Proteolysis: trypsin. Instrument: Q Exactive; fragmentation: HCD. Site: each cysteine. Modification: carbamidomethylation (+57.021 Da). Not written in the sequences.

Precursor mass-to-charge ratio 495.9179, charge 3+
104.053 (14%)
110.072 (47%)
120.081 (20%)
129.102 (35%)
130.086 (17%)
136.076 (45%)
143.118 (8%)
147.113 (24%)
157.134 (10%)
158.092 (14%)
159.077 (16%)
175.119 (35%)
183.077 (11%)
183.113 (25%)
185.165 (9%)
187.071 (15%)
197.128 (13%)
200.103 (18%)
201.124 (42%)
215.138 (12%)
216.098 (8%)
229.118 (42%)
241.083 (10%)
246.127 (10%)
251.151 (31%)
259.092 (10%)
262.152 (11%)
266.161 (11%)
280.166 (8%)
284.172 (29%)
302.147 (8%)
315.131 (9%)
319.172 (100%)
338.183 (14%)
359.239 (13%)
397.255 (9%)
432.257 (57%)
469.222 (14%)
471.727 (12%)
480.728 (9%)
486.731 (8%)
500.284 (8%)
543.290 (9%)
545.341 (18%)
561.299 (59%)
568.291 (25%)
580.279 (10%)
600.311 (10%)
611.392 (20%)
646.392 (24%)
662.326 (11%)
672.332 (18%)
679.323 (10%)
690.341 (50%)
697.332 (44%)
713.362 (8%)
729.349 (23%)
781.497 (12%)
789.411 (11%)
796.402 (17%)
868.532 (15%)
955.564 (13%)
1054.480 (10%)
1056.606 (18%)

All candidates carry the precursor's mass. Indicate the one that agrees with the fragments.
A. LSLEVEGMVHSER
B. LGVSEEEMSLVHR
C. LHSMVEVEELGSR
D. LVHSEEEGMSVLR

Option C.

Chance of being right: 99%
Matched peaks:
m/z 104.05: immonium M
m/z 110.07: immonium H
m/z 158.09: y1-NH3
m/z 175.12: y1
m/z 201.12: int VE-CO
m/z 229.12: int VE
m/z 241.08: int EE-H2O
m/z 251.15: b2
m/z 259.09: int EE
m/z 262.15: y2
m/z 302.15: y3-NH3
m/z 319.17: y3
m/z 338.18: b3
m/z 432.26: y4
m/z 469.22: b4
m/z 543.29: y5-H2O
m/z 561.30: y5
m/z 568.29: b5
m/z 672.33: y6-H2O
m/z 679.32: b6-H2O
m/z 690.34: y6
m/z 697.33: b6
m/z 789.41: y7
m/z 796.40: b7
m/z 1054.48: b9